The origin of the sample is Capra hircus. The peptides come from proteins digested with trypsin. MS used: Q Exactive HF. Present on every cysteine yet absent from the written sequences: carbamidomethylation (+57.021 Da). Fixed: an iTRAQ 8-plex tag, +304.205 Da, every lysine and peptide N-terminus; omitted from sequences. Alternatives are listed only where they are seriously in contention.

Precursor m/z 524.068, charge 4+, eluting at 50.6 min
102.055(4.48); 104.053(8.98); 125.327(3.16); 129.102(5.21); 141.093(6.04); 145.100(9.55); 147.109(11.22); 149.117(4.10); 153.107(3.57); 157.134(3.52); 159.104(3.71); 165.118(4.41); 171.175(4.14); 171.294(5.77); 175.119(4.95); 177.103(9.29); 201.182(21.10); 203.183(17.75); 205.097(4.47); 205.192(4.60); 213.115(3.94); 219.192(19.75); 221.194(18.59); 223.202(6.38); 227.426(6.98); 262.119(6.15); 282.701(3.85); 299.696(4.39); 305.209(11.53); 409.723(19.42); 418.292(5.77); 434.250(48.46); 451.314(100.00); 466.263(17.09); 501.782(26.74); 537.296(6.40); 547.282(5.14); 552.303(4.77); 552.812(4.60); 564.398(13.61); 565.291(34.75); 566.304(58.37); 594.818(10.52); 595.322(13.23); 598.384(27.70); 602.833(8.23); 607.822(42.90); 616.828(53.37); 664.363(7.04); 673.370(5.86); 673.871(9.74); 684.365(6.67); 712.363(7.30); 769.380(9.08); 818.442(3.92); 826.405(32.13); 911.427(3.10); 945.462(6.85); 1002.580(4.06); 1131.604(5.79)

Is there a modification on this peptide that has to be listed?
No, nothing to report.

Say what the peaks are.
451.314,y1
564.398,y2
282.701,y2^2
818.442,b4
409.723,b4^2
466.263,b5^2
501.782,b6^2
1131.604,b7
566.304,b7^2
616.828,b8^2
673.370,b9^2
607.822,b8-H2O^2
664.363,b9-H2O^2
102.055,imm E
305.209,tag ion

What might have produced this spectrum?
  NRNELAETLALLK (very high, 99%)

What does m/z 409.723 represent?
The m/z 409.723 peak is b4^2, meaning the first 4 residues (NRNE), charge 2+.

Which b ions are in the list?
b4, b5, b6, b7, b8 and b9.

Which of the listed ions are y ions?
y1 and y2.